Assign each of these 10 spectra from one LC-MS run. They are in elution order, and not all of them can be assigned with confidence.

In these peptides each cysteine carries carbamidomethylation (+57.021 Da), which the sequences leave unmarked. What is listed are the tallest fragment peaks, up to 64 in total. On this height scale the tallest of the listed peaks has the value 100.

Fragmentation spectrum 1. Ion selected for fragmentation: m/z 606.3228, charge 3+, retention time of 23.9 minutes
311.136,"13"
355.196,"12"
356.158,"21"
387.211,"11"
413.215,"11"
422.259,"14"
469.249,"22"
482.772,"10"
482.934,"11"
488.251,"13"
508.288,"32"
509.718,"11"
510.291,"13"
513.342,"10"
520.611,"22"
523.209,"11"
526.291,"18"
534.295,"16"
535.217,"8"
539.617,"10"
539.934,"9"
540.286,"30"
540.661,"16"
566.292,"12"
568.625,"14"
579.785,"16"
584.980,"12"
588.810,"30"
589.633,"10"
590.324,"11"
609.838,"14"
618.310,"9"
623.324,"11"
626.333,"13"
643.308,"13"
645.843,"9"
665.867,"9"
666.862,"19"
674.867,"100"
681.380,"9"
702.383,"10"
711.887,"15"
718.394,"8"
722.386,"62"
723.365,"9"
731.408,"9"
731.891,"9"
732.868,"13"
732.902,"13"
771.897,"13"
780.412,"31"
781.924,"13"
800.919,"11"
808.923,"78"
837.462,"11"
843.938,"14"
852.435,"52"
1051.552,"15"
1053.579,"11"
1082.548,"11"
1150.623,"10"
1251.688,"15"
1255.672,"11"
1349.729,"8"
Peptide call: LSGPNPTVSNKDVSVFR
How sure: confident, 99%
Identified fragments:
311.136,"13" n/a
355.196,"12" b4
356.158,"21" internal SGPN
387.211,"11" n/a
413.215,"11" n/a
422.259,"14" n/a
469.249,"22" b5
482.772,"10" y8 2+
482.934,"11" n/a
488.251,"13" n/a
508.288,"32" y4
509.718,"11" n/a
510.291,"13" n/a
513.342,"10" n/a
520.611,"22" y14 3+
523.209,"11" n/a
526.291,"18" n/a
534.295,"16" n/a
535.217,"8" n/a
539.617,"10" y15 3+
539.934,"9" n/a
540.286,"30" n/a
540.661,"16" n/a
566.292,"12" b6
568.625,"14" y16 3+
579.785,"16" n/a
584.980,"12" n/a
588.810,"30" n/a
589.633,"10" n/a
590.324,"11" y5-NH3
609.838,"14" n/a
618.310,"9" n/a
623.324,"11" n/a
626.333,"13" y11 2+
643.308,"13" n/a
645.843,"9" n/a
665.867,"9" y12-H2O 2+
666.862,"19" n/a
674.867,"100" y12 2+
681.380,"9" n/a
702.383,"10" n/a
711.887,"15" n/a
718.394,"8" n/a
722.386,"62" y6
723.365,"9" y13-NH3 2+
731.408,"9" n/a
731.891,"9" y13 2+
732.868,"13" n/a
732.902,"13" n/a
771.897,"13" y14-NH3 2+
780.412,"31" y14 2+
781.924,"13" n/a
800.919,"11" n/a
808.923,"78" y15 2+
837.462,"11" n/a
843.938,"14" y16-NH3 2+
852.435,"52" y16 2+
1051.552,"15" y9
1053.579,"11" n/a
1082.548,"11" n/a
1150.623,"10" y10
1251.688,"15" y11
1255.672,"11" n/a
1349.729,"8" n/a

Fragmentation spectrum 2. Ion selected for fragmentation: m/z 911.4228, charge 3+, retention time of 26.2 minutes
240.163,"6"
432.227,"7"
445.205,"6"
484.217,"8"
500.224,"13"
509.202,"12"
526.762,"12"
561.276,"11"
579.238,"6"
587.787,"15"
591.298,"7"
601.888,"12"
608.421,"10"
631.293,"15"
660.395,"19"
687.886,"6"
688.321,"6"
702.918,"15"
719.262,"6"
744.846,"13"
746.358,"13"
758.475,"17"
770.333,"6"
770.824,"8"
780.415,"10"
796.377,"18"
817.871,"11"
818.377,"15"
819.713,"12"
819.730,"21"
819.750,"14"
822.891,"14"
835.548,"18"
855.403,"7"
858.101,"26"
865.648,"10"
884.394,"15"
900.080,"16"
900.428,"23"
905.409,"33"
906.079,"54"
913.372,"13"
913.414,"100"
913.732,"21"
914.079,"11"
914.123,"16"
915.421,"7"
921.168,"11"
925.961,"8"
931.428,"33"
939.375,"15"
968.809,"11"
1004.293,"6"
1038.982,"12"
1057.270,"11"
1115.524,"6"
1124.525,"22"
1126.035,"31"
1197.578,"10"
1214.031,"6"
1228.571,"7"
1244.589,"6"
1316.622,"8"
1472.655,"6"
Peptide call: FEAHGDINTIVCNSKDGGAWGAEQR
How sure: confident, 99%
Identified fragments:
240.163,"6" n/a
432.227,"7" y3
445.205,"6" internal NSKD
484.217,"8" b9-H2O 2+
500.224,"13" n/a
509.202,"12" n/a
526.762,"12" n/a
561.276,"11" n/a
579.238,"6" n/a
587.787,"15" y11 2+
591.298,"7" n/a
601.888,"12" n/a
608.421,"10" n/a
631.293,"15" y12 2+
660.395,"19" n/a
687.886,"6" n/a
688.321,"6" y13 2+
702.918,"15" n/a
719.262,"6" n/a
744.846,"13" n/a
746.358,"13" y6
758.475,"17" n/a
770.333,"6" b7
770.824,"8" n/a
780.415,"10" n/a
796.377,"18" n/a
817.871,"11" y15 2+
818.377,"15" y15 2+ isotope
819.713,"12" n/a
819.730,"21" n/a
819.750,"14" n/a
822.891,"14" n/a
835.548,"18" n/a
855.403,"7" n/a
858.101,"26" n/a
865.648,"10" n/a
884.394,"15" b8
900.080,"16" n/a
900.428,"23" n/a
905.409,"33" parent-H2O 3+
906.079,"54" n/a
913.372,"13" n/a
913.414,"100" y9-H2O
913.732,"21" n/a
914.079,"11" n/a
914.123,"16" n/a
915.421,"7" n/a
921.168,"11" n/a
925.961,"8" n/a
931.428,"33" y9
939.375,"15" n/a
968.809,"11" n/a
1004.293,"6" n/a
1038.982,"12" n/a
1057.270,"11" n/a
1115.524,"6" b21 2+
1124.525,"22" y21 2+
1126.035,"31" n/a
1197.578,"10" b11
1214.031,"6" n/a
1228.571,"7" y23 2+
1244.589,"6" y12-NH3
1316.622,"8" n/a
1472.655,"6" n/a

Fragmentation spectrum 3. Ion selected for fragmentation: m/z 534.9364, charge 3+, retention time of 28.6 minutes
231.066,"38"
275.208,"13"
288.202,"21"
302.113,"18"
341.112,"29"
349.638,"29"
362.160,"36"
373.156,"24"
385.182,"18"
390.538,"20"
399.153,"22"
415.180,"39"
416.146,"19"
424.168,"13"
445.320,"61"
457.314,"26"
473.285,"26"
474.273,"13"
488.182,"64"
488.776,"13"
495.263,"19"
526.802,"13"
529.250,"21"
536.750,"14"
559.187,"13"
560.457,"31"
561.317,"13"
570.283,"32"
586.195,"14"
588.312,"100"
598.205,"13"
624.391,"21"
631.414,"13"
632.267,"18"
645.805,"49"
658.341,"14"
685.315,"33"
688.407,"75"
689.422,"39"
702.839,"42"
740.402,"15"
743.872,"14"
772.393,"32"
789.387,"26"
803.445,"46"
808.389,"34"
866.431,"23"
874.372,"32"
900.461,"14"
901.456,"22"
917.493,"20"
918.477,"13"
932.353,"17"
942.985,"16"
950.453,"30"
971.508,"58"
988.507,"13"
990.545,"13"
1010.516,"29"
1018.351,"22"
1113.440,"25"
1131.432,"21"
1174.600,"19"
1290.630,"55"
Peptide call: VVDDWANDGWGLKK
How sure: confident, 99%
Identified fragments:
231.066,"38" n/a
275.208,"13" y2
288.202,"21" n/a
302.113,"18" n/a
341.112,"29" n/a
349.638,"29" n/a
362.160,"36" n/a
373.156,"24" n/a
385.182,"18" n/a
390.538,"20" n/a
399.153,"22" n/a
415.180,"39" n/a
416.146,"19" n/a
424.168,"13" n/a
445.320,"61" y4
457.314,"26" n/a
473.285,"26" n/a
474.273,"13" n/a
488.182,"64" internal DDWA
488.776,"13" n/a
495.263,"19" n/a
526.802,"13" n/a
529.250,"21" parent-NH3 3+
536.750,"14" n/a
559.187,"13" n/a
560.457,"31" n/a
561.317,"13" n/a
570.283,"32" n/a
586.195,"14" n/a
588.312,"100" n/a
598.205,"13" n/a
624.391,"21" n/a
631.414,"13" n/a
632.267,"18" n/a
645.805,"49" n/a
658.341,"14" n/a
685.315,"33" n/a
688.407,"75" y6
689.422,"39" n/a
702.839,"42" y12 2+
740.402,"15" n/a
743.872,"14" n/a
772.393,"32" n/a
789.387,"26" n/a
803.445,"46" y7
808.389,"34" n/a
866.431,"23" n/a
874.372,"32" n/a
900.461,"14" y8-NH3
901.456,"22" n/a
917.493,"20" y8
918.477,"13" n/a
932.353,"17" n/a
942.985,"16" n/a
950.453,"30" n/a
971.508,"58" y9-NH3
988.507,"13" y9
990.545,"13" n/a
1010.516,"29" n/a
1018.351,"22" n/a
1113.440,"25" n/a
1131.432,"21" n/a
1174.600,"19" y10
1290.630,"55" n/a

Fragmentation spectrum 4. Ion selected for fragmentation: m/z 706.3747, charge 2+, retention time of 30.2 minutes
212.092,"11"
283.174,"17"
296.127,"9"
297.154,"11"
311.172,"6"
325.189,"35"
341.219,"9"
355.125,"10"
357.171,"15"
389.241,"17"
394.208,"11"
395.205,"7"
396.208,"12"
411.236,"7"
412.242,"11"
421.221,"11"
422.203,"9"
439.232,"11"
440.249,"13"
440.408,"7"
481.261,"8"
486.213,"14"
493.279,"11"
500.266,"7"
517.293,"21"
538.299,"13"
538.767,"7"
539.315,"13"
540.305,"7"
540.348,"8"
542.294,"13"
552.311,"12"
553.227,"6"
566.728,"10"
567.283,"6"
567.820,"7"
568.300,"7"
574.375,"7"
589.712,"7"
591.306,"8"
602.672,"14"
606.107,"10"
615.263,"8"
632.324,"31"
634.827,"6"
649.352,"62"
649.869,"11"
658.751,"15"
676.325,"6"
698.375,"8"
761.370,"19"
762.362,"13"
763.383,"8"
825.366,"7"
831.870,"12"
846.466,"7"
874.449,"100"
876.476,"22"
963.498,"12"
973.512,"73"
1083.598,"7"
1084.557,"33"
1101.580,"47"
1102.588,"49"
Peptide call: GGPVQVLEDQELK
How sure: confident, 99%
Identified fragments:
212.092,"11" n/a
283.174,"17" n/a
296.127,"9" n/a
297.154,"11" n/a
311.172,"6" b4
325.189,"35" internal PVQ
341.219,"9" internal QVL
355.125,"10" n/a
357.171,"15" n/a
389.241,"17" y3
394.208,"11" n/a
395.205,"7" n/a
396.208,"12" n/a
411.236,"7" a5
412.242,"11" n/a
421.221,"11" b5-H2O
422.203,"9" b5-NH3
439.232,"11" b5
440.249,"13" n/a
440.408,"7" n/a
481.261,"8" n/a
486.213,"14" n/a
493.279,"11" n/a
500.266,"7" y4-NH3
517.293,"21" y4
538.299,"13" b6
538.767,"7" n/a
539.315,"13" n/a
540.305,"7" n/a
540.348,"8" n/a
542.294,"13" y9-H2O 2+
552.311,"12" n/a
553.227,"6" n/a
566.728,"10" n/a
567.283,"6" n/a
567.820,"7" n/a
568.300,"7" n/a
574.375,"7" n/a
589.712,"7" n/a
591.306,"8" n/a
602.672,"14" n/a
606.107,"10" n/a
615.263,"8" n/a
632.324,"31" y5
634.827,"6" n/a
649.352,"62" y11 2+
649.869,"11" n/a
658.751,"15" n/a
676.325,"6" n/a
698.375,"8" n/a
761.370,"19" y6
762.362,"13" n/a
763.383,"8" n/a
825.366,"7" n/a
831.870,"12" n/a
846.466,"7" n/a
874.449,"100" y7
876.476,"22" n/a
963.498,"12" n/a
973.512,"73" y8
1083.598,"7" n/a
1084.557,"33" y9-NH3
1101.580,"47" y9
1102.588,"49" y9 isotope

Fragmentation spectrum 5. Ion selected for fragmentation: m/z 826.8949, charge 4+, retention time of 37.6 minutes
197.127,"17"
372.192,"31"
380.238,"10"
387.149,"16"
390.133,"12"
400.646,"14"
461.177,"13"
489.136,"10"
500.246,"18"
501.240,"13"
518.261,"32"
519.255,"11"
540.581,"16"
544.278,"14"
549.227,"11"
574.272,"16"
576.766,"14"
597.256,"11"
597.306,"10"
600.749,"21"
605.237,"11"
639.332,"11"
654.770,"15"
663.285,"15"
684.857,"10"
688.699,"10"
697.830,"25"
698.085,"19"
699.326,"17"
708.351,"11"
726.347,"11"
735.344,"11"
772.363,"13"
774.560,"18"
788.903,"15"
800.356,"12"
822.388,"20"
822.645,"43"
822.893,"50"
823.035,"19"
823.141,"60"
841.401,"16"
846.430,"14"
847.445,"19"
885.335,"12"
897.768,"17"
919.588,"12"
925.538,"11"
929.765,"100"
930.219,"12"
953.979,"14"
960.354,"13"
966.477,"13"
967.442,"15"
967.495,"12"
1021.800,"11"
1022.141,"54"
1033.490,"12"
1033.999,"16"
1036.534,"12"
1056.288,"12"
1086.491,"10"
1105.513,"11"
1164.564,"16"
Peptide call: QIFEPGLGMEHCDTLNVSLQMGSNKGASQR
How sure: possible, 60%
Identified fragments:
197.127,"17" n/a
372.192,"31" b3-NH3
380.238,"10" n/a
387.149,"16" n/a
390.133,"12" n/a
400.646,"14" n/a
461.177,"13" n/a
489.136,"10" n/a
500.246,"18" b4-H2O
501.240,"13" b4-NH3
518.261,"32" b4
519.255,"11" n/a
540.581,"16" n/a
544.278,"14" n/a
549.227,"11" n/a
574.272,"16" n/a
576.766,"14" n/a
597.256,"11" n/a
597.306,"10" b5-H2O
600.749,"21" n/a
605.237,"11" n/a
639.332,"11" n/a
654.770,"15" n/a
663.285,"15" n/a
684.857,"10" n/a
688.699,"10" n/a
697.830,"25" n/a
698.085,"19" n/a
699.326,"17" n/a
708.351,"11" n/a
726.347,"11" n/a
735.344,"11" n/a
772.363,"13" n/a
774.560,"18" n/a
788.903,"15" y15 2+
800.356,"12" n/a
822.388,"20" parent-H2O 4+
822.645,"43" parent-NH3 4+
822.893,"50" parent-NH3 4+ isotope
823.035,"19" n/a
823.141,"60" parent-NH3 4+ 2nd isotope
841.401,"16" n/a
846.430,"14" n/a
847.445,"19" y8
885.335,"12" n/a
897.768,"17" n/a
919.588,"12" n/a
925.538,"11" n/a
929.765,"100" b25 3+
930.219,"12" n/a
953.979,"14" n/a
960.354,"13" n/a
966.477,"13" n/a
967.442,"15" n/a
967.495,"12" n/a
1021.800,"11" y28 3+
1022.141,"54" n/a
1033.490,"12" y19 2+
1033.999,"16" y19 2+ isotope
1036.534,"12" n/a
1056.288,"12" n/a
1086.491,"10" n/a
1105.513,"11" n/a
1164.564,"16" n/a

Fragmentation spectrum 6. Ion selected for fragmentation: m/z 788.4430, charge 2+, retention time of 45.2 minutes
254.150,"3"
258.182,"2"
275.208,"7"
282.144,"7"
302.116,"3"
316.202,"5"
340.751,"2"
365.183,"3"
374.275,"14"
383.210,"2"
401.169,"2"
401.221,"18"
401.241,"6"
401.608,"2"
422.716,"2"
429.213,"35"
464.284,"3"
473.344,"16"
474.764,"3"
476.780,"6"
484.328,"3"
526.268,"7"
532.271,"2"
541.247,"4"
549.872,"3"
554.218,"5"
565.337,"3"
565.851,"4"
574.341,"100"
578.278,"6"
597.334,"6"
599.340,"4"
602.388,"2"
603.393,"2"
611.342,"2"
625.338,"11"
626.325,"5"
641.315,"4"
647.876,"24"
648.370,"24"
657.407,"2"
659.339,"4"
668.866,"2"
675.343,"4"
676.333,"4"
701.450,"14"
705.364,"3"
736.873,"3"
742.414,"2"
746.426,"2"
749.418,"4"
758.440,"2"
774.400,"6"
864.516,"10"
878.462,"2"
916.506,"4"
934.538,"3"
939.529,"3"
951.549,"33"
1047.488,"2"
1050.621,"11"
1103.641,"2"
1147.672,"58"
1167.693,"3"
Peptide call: (pyro)-QGIFPVSYVEVVKK
How sure: confident, 99%
Identified fragments:
254.150,"3" a3
258.182,"2" y2-NH3
275.208,"7" y2
282.144,"7" b3
302.116,"3" n/a
316.202,"5" n/a
340.751,"2" n/a
365.183,"3" n/a
374.275,"14" y3
383.210,"2" n/a
401.169,"2" n/a
401.221,"18" a4
401.241,"6" n/a
401.608,"2" n/a
422.716,"2" n/a
429.213,"35" b4
464.284,"3" n/a
473.344,"16" y4
474.764,"3" n/a
476.780,"6" n/a
484.328,"3" n/a
526.268,"7" b5
532.271,"2" n/a
541.247,"4" n/a
549.872,"3" n/a
554.218,"5" n/a
565.337,"3" y10-H2O 2+
565.851,"4" n/a
574.341,"100" y10 2+
578.278,"6" n/a
597.334,"6" n/a
599.340,"4" n/a
602.388,"2" y5
603.393,"2" n/a
611.342,"2" n/a
625.338,"11" b6
626.325,"5" n/a
641.315,"4" n/a
647.876,"24" y11 2+
648.370,"24" n/a
657.407,"2" n/a
659.339,"4" n/a
668.866,"2" n/a
675.343,"4" n/a
676.333,"4" n/a
701.450,"14" y6
705.364,"3" n/a
736.873,"3" n/a
742.414,"2" n/a
746.426,"2" n/a
749.418,"4" n/a
758.440,"2" n/a
774.400,"6" n/a
864.516,"10" y7
878.462,"2" n/a
916.506,"4" n/a
934.538,"3" n/a
939.529,"3" n/a
951.549,"33" y8
1047.488,"2" n/a
1050.621,"11" y9
1103.641,"2" n/a
1147.672,"58" y10
1167.693,"3" n/a

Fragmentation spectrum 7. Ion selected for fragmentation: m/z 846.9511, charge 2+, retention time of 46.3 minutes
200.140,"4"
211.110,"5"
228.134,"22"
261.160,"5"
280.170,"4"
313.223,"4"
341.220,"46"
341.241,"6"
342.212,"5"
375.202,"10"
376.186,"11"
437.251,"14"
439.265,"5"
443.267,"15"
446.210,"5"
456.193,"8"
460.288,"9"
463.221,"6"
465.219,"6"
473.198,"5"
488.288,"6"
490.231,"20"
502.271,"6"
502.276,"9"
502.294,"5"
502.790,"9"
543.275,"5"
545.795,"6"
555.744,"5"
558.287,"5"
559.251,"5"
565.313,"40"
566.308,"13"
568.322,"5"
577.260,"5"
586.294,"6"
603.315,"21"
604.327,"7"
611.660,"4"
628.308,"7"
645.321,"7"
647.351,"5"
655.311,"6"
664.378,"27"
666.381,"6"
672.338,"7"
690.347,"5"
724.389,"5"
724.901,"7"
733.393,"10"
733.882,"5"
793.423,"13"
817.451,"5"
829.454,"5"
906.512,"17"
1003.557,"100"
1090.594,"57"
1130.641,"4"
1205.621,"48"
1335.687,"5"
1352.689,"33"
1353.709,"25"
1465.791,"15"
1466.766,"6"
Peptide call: INLFDSPLEVQYVR
How sure: confident, 99%
Identified fragments:
200.140,"4" a2
211.110,"5" b2-NH3
228.134,"22" b2
261.160,"5" internal LF
280.170,"4" n/a
313.223,"4" a3
341.220,"46" b3
341.241,"6" n/a
342.212,"5" n/a
375.202,"10" internal NLF
376.186,"11" internal LFD
437.251,"14" y3
439.265,"5" n/a
443.267,"15" n/a
446.210,"5" n/a
456.193,"8" n/a
460.288,"9" n/a
463.221,"6" internal LFDS
465.219,"6" n/a
473.198,"5" n/a
488.288,"6" b4
490.231,"20" internal NLFD
502.271,"6" n/a
502.276,"9" y8 2+
502.294,"5" n/a
502.790,"9" n/a
543.275,"5" n/a
545.795,"6" y9 2+
555.744,"5" n/a
558.287,"5" n/a
559.251,"5" n/a
565.313,"40" y4
566.308,"13" n/a
568.322,"5" n/a
577.260,"5" n/a
586.294,"6" b5-NH3
603.315,"21" b5
604.327,"7" n/a
611.660,"4" n/a
628.308,"7" n/a
645.321,"7" n/a
647.351,"5" y5-NH3
655.311,"6" n/a
664.378,"27" y5
666.381,"6" n/a
672.338,"7" b6-H2O
690.347,"5" b6
724.389,"5" y12-H2O 2+
724.901,"7" n/a
733.393,"10" y12 2+
733.882,"5" n/a
793.423,"13" y6
817.451,"5" n/a
829.454,"5" n/a
906.512,"17" y7
1003.557,"100" y8
1090.594,"57" y9
1130.641,"4" n/a
1205.621,"48" y10
1335.687,"5" n/a
1352.689,"33" y11
1353.709,"25" n/a
1465.791,"15" y12
1466.766,"6" n/a

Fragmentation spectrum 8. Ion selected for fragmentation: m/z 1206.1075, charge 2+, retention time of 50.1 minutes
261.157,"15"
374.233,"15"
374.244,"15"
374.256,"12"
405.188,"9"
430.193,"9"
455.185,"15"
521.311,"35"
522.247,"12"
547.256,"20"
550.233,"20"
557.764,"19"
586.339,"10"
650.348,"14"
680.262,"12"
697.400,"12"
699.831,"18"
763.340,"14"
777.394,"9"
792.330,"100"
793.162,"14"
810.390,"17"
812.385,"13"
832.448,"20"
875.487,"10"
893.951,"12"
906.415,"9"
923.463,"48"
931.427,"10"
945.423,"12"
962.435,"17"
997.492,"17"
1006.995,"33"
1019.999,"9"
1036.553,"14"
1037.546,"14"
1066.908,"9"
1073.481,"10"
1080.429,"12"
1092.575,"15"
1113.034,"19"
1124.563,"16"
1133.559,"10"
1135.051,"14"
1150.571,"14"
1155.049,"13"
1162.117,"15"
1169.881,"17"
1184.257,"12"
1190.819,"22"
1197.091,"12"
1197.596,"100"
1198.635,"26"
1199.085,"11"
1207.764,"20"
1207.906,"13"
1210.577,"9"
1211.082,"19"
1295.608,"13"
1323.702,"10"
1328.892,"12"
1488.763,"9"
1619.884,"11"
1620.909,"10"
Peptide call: IGNNFMDGLKDGIILCEFINK
How sure: confident, 99%
Identified fragments:
261.157,"15" y2
374.233,"15" n/a
374.244,"15" y3
374.256,"12" n/a
405.188,"9" n/a
430.193,"9" n/a
455.185,"15" n/a
521.311,"35" y4
522.247,"12" n/a
547.256,"20" n/a
550.233,"20" internal LCEF
557.764,"19" n/a
586.339,"10" n/a
650.348,"14" y5
680.262,"12" n/a
697.400,"12" n/a
699.831,"18" n/a
763.340,"14" n/a
777.394,"9" n/a
792.330,"100" b7
793.162,"14" n/a
810.390,"17" y6
812.385,"13" n/a
832.448,"20" n/a
875.487,"10" n/a
893.951,"12" n/a
906.415,"9" n/a
923.463,"48" y7
931.427,"10" n/a
945.423,"12" b9-NH3
962.435,"17" b9
997.492,"17" n/a
1006.995,"33" y17 2+
1019.999,"9" n/a
1036.553,"14" y8
1037.546,"14" n/a
1066.908,"9" n/a
1073.481,"10" n/a
1080.429,"12" n/a
1092.575,"15" n/a
1113.034,"19" n/a
1124.563,"16" b20-NH3 2+
1133.559,"10" n/a
1135.051,"14" n/a
1150.571,"14" n/a
1155.049,"13" n/a
1162.117,"15" n/a
1169.881,"17" n/a
1184.257,"12" n/a
1190.819,"22" n/a
1197.091,"12" parent-H2O 2+
1197.596,"100" parent-NH3 2+
1198.635,"26" n/a
1199.085,"11" n/a
1207.764,"20" n/a
1207.906,"13" n/a
1210.577,"9" n/a
1211.082,"19" n/a
1295.608,"13" n/a
1323.702,"10" n/a
1328.892,"12" n/a
1488.763,"9" b14
1619.884,"11" y14
1620.909,"10" n/a

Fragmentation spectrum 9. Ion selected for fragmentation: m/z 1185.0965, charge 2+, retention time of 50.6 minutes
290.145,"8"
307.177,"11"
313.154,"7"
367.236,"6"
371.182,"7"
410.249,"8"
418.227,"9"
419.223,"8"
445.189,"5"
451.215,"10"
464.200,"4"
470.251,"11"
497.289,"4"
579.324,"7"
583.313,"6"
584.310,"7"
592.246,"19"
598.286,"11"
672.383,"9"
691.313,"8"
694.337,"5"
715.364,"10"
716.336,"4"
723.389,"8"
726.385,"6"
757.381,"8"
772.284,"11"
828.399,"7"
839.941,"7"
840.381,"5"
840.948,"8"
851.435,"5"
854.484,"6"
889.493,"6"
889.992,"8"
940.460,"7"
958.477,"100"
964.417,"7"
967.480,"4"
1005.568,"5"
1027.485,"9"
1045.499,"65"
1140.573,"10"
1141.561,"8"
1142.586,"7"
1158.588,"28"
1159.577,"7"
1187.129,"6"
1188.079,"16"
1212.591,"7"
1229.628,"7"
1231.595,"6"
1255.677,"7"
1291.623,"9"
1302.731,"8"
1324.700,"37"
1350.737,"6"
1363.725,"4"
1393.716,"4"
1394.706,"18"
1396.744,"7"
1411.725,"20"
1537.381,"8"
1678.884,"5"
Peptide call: AAFQPEAGPSALALSPGLVESEDL
How sure: probable, 90%
Identified fragments:
290.145,"8" b3
307.177,"11" n/a
313.154,"7" n/a
367.236,"6" internal PGLV
371.182,"7" n/a
410.249,"8" n/a
418.227,"9" n/a
419.223,"8" n/a
445.189,"5" y4-H2O
451.215,"10" n/a
464.200,"4" n/a
470.251,"11" n/a
497.289,"4" n/a
579.324,"7" n/a
583.313,"6" internal PGLVES
584.310,"7" n/a
592.246,"19" y5
598.286,"11" n/a
672.383,"9" n/a
691.313,"8" y6
694.337,"5" n/a
715.364,"10" n/a
716.336,"4" n/a
723.389,"8" n/a
726.385,"6" n/a
757.381,"8" n/a
772.284,"11" n/a
828.399,"7" n/a
839.941,"7" n/a
840.381,"5" n/a
840.948,"8" n/a
851.435,"5" n/a
854.484,"6" n/a
889.493,"6" n/a
889.992,"8" n/a
940.460,"7" y9-H2O
958.477,"100" y9
964.417,"7" n/a
967.480,"4" n/a
1005.568,"5" n/a
1027.485,"9" b11
1045.499,"65" y10
1140.573,"10" b12
1141.561,"8" n/a
1142.586,"7" n/a
1158.588,"28" y11
1159.577,"7" n/a
1187.129,"6" n/a
1188.079,"16" n/a
1212.591,"7" n/a
1229.628,"7" y12
1231.595,"6" n/a
1255.677,"7" n/a
1291.623,"9" n/a
1302.731,"8" n/a
1324.700,"37" b14
1350.737,"6" n/a
1363.725,"4" n/a
1393.716,"4" b15-H2O
1394.706,"18" b15-NH3
1396.744,"7" n/a
1411.725,"20" b15
1537.381,"8" n/a
1678.884,"5" b18

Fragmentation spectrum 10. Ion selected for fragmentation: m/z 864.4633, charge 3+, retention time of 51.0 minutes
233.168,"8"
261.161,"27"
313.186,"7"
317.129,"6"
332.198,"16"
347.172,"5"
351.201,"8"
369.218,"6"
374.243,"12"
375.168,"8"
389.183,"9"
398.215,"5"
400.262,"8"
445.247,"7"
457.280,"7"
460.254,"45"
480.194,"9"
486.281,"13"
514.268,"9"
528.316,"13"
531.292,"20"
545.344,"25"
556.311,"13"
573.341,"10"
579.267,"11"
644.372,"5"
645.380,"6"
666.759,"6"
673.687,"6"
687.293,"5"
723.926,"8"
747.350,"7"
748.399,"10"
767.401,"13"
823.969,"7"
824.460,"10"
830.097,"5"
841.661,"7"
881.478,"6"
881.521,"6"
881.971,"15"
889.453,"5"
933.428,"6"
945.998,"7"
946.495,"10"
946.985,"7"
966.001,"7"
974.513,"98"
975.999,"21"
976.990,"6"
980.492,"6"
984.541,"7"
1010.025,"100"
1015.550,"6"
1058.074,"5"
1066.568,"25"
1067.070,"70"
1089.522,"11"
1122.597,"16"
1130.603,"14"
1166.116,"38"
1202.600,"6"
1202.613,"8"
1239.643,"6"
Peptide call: LFAQLAGEDAEISAFELQTILRR
How sure: probable, 90%
Identified fragments:
233.168,"8" a2
261.161,"27" b2
313.186,"7" internal AQL
317.129,"6" n/a
332.198,"16" b3
347.172,"5" internal FAQ
351.201,"8" n/a
369.218,"6" n/a
374.243,"12" n/a
375.168,"8" n/a
389.183,"9" n/a
398.215,"5" n/a
400.262,"8" n/a
445.247,"7" n/a
457.280,"7" n/a
460.254,"45" b4
480.194,"9" n/a
486.281,"13" n/a
514.268,"9" n/a
528.316,"13" n/a
531.292,"20" n/a
545.344,"25" a5
556.311,"13" b5-NH3
573.341,"10" b5
579.267,"11" n/a
644.372,"5" b6
645.380,"6" n/a
666.759,"6" n/a
673.687,"6" n/a
687.293,"5" n/a
723.926,"8" y12 2+
747.350,"7" n/a
748.399,"10" n/a
767.401,"13" n/a
823.969,"7" y14 2+
824.460,"10" n/a
830.097,"5" n/a
841.661,"7" n/a
881.478,"6" y15 2+
881.521,"6" n/a
881.971,"15" n/a
889.453,"5" n/a
933.428,"6" n/a
945.998,"7" y16 2+
946.495,"10" y16 2+ isotope
946.985,"7" n/a
966.001,"7" y17-NH3 2+
974.513,"98" y17 2+
975.999,"21" n/a
976.990,"6" n/a
980.492,"6" n/a
984.541,"7" n/a
1010.025,"100" y18 2+
1015.550,"6" n/a
1058.074,"5" y19-NH3 2+
1066.568,"25" y19 2+
1067.070,"70" n/a
1089.522,"11" n/a
1122.597,"16" n/a
1130.603,"14" y20 2+
1166.116,"38" y21 2+
1202.600,"6" n/a
1202.613,"8" n/a
1239.643,"6" y22 2+

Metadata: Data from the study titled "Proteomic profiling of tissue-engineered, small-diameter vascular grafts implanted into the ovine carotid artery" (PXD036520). Material from Ovis aries was analysed. The protein sample was treated with trypsin for digestion. MS instrument: timsTOF Pro.